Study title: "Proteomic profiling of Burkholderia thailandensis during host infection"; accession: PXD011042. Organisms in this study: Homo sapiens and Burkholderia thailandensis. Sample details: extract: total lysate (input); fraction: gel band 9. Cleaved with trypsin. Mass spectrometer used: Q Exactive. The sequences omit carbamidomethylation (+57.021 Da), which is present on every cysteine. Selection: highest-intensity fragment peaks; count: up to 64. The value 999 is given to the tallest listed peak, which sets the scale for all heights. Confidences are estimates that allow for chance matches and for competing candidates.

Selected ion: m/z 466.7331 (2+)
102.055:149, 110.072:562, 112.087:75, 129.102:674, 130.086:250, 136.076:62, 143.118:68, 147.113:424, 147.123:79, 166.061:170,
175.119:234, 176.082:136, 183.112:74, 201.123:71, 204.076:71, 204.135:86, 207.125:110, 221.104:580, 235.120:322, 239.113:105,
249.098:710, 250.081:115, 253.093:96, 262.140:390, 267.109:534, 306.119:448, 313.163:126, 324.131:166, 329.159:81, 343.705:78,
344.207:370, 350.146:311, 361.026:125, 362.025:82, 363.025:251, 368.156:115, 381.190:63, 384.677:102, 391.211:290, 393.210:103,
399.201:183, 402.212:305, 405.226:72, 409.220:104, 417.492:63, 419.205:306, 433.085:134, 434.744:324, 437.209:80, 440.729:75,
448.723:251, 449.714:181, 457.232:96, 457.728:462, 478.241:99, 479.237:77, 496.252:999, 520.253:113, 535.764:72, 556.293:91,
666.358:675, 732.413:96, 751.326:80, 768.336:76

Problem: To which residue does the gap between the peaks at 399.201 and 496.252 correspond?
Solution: The gap is 97.051, which matches proline (P), residue mass 97.053.

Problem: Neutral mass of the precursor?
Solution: 931.452 Da; that is (m/z − 1.00728) times 2.

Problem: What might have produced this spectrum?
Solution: EHGLPHDK
Confidence: 99%

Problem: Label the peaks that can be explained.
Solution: 102.06 is a1; 110.07 is immonium H; 129.10 is y1-18; 130.09 is y1-17; 147.11 is y1; 207.13 is internal PH-28; 235.12 is internal PH; 239.11 is a2; 249.10 is b2-18; 253.09 is internal HD; 262.14 is y2; 267.11 is b2; 306.12 is b3-18; 324.13 is b3; 350.15 is internal PHD; 381.19 is y3-18; 384.68 is b7-18^2+; 393.21 is y7-18^2+; 399.20 is y3; 402.21 is y7^2+; 405.23 is internal HGLP; 419.21 is b4-18; 457.73 is p-18^2+; 478.24 is y4-18; 496.25 is y4; 666.36 is y6; 768.34 is b7-18

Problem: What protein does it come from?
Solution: Acetyl-CoA C-acetyltransferase family protein (C7S16_3162, A0AAW9D6E5, Burkholderia thailandensis), residues 334 to 341.